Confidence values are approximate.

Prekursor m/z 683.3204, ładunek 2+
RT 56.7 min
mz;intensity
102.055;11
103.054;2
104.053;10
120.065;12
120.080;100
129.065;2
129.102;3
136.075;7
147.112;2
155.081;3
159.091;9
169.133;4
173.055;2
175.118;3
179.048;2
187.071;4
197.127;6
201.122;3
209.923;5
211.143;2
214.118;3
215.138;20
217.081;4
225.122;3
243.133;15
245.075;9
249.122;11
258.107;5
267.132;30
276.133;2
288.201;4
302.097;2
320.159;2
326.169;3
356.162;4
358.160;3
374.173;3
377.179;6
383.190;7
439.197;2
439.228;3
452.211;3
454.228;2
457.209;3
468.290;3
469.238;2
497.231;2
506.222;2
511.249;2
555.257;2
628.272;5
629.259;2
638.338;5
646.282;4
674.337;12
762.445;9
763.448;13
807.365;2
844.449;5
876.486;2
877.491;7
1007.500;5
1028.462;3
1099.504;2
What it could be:
- EIMTNGPVEGAFT [very high, 99%]
Modifications: none
Molecular formula: C59H92N14O21S
Precursor error: -1.4 ppm
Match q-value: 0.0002
From protein: Cathepsin B-like (LOC116293307, A0A6P8HVF3)
Measured neutral mass: 1364.626 Da
Stretches of unproven order: E1-I2, T4-G6, P7-G10
Ion assignments: 102.06: a1; 104.05: imm(M); 120.07: y1; 120.08: imm(F); 129.07: int GA; 155.08: int GP; 169.13: int PV-CO; 187.07: int EG; 197.13: int PV; 215.14: a2; 225.12: b2-H2O; 243.13: b2; 249.12: y2-H2O; 258.11: int EGA; 267.13: y2; 276.13: int GAF; 320.16: y3-H2O; 326.17: int PVE; 356.16: b3-H2O; 374.17: b3; 377.18: y4-H2O; 383.19: int GPVE; 454.23: int PVEGA; 457.21: b4-H2O; 506.22: y5-H2O; 628.27: b6-H2O; 629.26: b6-NH3; 646.28: b6; 1028.46: b10; 1099.50: b11

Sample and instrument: Origin (species): Actinia fragacea. Recorded for this sample: extract: SDT buffer protein extract, trypsin digest. enzyme=trypsin. Instrument and fragmentation method: Q Exactive HF, HCD.